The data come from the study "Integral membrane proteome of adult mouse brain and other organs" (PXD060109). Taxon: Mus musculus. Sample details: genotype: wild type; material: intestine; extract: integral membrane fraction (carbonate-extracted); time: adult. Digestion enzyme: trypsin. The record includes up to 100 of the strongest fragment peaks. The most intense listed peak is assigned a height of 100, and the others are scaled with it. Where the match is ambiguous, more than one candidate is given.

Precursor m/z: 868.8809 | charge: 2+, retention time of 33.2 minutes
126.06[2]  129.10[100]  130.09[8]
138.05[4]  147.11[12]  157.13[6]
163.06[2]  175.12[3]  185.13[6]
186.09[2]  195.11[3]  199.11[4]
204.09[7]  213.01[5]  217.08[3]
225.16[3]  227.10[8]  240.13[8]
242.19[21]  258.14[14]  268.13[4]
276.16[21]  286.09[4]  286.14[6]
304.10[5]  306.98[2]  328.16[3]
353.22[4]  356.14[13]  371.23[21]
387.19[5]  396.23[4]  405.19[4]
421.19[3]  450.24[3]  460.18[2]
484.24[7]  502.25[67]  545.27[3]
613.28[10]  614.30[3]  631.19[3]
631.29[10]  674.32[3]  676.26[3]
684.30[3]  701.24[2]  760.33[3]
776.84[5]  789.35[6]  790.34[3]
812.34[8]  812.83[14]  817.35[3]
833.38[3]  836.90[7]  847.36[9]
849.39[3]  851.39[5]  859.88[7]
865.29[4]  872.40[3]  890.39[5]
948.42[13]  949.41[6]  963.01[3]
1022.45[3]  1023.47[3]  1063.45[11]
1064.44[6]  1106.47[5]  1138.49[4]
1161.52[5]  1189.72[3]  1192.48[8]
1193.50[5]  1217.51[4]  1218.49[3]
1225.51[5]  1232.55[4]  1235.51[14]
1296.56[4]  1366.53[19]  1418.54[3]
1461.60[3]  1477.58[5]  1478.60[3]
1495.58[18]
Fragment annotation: 147.11 y1 +K; 276.16 y2 +E; 405.19 y3 +E; 502.25 y4 +P; 631.29 y5 +E; 760.33 y6 +E; 847.36 y7 +S; 948.42 y8 +T; 1063.45 y9 +D; 1192.48 y10 +E; 1366.53 y11 +C(+71.04); 1495.58 y12 +E; 812.34 y13^2+ +K; 242.19 b2 +LK; 371.23 b3 +E; 545.27 b4 +C(+71.04); 674.32 b5 +E; 789.35 b6 +D; 890.39 b7 +T; 1106.47 b9 +SE; 1235.51 b10 +E; 1461.60 b12 +PE; 129.10 y1-18; 130.09 y1-17; 258.14 y2-18; 387.19 y3-18; 484.24 y4-18; 613.28 y5-18; 1477.58 y12-18; 225.16 b2-17; 353.22 b3-18; 1217.51 b10-18; 1218.49 b10-17; 859.88 p-18^2+; 199.11 int EP-28; 217.08 int DT; 227.10 int EP; 286.09 int EC(+71.04)-18; 304.10 int EC(+71.04); 356.14 int EEP
Call: LKEC(+71.04)EDTSEEPEEK - probable
Mods: propionamide on C4 | Precursor error: +0.8 ppm | Backbone bonds with an ion: 13 of 13 | Protein: Large neutral amino acids transporter small subunit 4 (Slc43a2, Q8CGA3) | Residues: 389-402 | Species: Mus musculus | Order not fixed by the main ion series: none